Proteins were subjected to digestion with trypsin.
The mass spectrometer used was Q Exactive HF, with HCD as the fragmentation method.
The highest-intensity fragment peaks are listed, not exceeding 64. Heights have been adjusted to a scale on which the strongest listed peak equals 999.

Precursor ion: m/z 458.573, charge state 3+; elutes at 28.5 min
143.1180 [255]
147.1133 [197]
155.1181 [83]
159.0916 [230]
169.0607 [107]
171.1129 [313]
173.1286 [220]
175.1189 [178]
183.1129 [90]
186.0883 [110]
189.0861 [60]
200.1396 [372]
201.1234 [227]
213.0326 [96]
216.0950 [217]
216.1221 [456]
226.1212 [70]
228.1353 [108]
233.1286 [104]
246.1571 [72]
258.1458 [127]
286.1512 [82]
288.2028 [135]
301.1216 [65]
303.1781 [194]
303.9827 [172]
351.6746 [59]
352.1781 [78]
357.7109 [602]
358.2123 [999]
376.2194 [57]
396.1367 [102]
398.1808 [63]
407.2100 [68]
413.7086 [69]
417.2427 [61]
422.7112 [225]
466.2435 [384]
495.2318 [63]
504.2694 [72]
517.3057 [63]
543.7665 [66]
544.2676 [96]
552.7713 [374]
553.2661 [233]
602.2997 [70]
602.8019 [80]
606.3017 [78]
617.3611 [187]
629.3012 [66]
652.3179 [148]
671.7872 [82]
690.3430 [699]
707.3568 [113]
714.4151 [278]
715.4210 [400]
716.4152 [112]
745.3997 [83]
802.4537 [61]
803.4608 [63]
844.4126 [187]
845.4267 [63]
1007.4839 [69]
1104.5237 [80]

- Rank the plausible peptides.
  VAVPYHTTEGTAK
Certainty: 99%

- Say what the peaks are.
  143.12: a2
147.11: y1
171.11: b2
200.14: y2-18
201.12: y2-17
358.21: y4-18
376.22: y4
398.18: internal-PYH
413.71: y8-18(2+)
422.71: y8(2+)
495.23: y9-18(2+)
543.77: y10-18(2+)
552.77: y10(2+)
602.30: y11(2+)
602.80: y11(2+) M+1
606.30: y6
629.30: y12-17(2+)
690.34: y7-17
707.36: y7
844.41: y8
1007.48: y9
1104.52: y10

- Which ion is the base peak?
  That's y4-18 at m/z 358.2123, in other words the last 4 residues (GTAK), charge 1+ after loss of water.

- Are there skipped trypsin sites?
  There are none.

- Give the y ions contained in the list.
  y1, y4, y6, y7, y8, y9, y10 and y11.